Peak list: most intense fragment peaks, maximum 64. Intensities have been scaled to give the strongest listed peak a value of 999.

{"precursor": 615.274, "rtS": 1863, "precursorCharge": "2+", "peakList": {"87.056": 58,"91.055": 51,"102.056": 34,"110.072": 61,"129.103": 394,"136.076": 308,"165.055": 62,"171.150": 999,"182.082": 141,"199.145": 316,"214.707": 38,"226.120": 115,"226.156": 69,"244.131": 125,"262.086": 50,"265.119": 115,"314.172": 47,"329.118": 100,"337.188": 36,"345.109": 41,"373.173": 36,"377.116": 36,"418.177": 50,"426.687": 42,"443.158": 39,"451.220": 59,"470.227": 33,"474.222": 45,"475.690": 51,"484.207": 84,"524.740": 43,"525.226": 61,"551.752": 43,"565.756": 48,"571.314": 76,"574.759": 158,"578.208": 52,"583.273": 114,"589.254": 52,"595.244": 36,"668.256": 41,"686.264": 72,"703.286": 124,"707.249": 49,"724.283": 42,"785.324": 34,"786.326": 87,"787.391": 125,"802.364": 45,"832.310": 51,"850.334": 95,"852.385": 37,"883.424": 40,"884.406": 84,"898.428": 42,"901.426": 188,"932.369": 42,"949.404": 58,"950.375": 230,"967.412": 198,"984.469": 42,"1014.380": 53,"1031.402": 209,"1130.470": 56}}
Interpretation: VVDKETDNM(ox)Y - 99%
Modified residues: oxidation on M9
Elemental formula: C51H80N12O21S
Explained intensity: 56%
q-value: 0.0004
Measured neutral mass: 1228.533 Da
Residues whose order the peaks leave open: K4-E5, T6-D7
Fragment annotation: 182.08 (y1 +Y) | 329.12 (y2 +M(ox)) | 443.16 (y3 +N) | 1031.40 (y8) | 1130.47 (y9 +V) | 199.15 (b2 +VV) | 314.17 (b3 +D) | 571.31 (b5 +KE) | 787.39 (b7 +TD) | 901.43 (b8 +N) | 451.22 (b8^2+) | 524.74 (b9^2+ +M(ox)) | 265.12 (y2-CH4SO) | 724.28 (y6-CH4SO) | 1014.38 (y8-NH3) | 883.42 (b8-H2O) | 884.41 (b8-NH3) | 984.47 (b9-CH4SO) | 171.15 (a2) | 583.27 (precursor-CH4SO^2+) | 244.13 (int DK) | 262.09 (int NM(ox)) | 373.17 (int DKE) | 377.12 (int DNM(ox)) | 474.22 (int DKET) | 87.06 (Imm-N) | 102.06 (Imm-E) | 136.08 (Imm-Y)

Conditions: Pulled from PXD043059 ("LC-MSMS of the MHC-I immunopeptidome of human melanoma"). This sample is of Homo sapiens origin. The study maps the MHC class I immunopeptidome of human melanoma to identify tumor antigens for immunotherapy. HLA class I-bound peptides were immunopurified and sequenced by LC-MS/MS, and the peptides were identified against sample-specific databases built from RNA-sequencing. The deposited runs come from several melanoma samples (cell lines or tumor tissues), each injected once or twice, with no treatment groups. Recorded for this sample: extract: MHC class I immunoprecipitated peptides. These are peptides measured without any protease digest. Data were collected on orbitrap.